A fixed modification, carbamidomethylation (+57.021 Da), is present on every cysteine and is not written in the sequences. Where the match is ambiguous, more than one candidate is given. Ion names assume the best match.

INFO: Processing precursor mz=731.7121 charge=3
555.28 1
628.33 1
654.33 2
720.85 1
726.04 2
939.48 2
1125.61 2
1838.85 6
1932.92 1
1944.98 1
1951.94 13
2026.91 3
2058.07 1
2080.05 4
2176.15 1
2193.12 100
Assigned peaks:
m/z 555.28: y5
m/z 939.48: y9
m/z 1838.85: y17
m/z 1951.94: y18 +L
m/z 2080.05: y19 +K
m/z 1125.61: b10
m/z 720.85: b13++ +EGE
m/z 726.04: precursor-NH3+++
m/z 2193.12: precursor
Putative peptide: LKLNGTYPTHEGEVVSYGTK [0.90]
Chemical formula: C98H153N25O32; Theoretical neutral mass: 2192.1113 Da; Precursor error: +1.4 ppm; Bond coverage: 7 of 19; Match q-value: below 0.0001; Protein's organism: Flavobacterium johnsoniae; Order not shown by the fragments: N4-H10, G12-E13, S16-K20

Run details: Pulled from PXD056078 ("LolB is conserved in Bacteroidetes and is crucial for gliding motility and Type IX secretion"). The sample comes from Flavobacterium johnsoniae. The digesting enzyme was trypsin. Instrument = timsTOF Pro.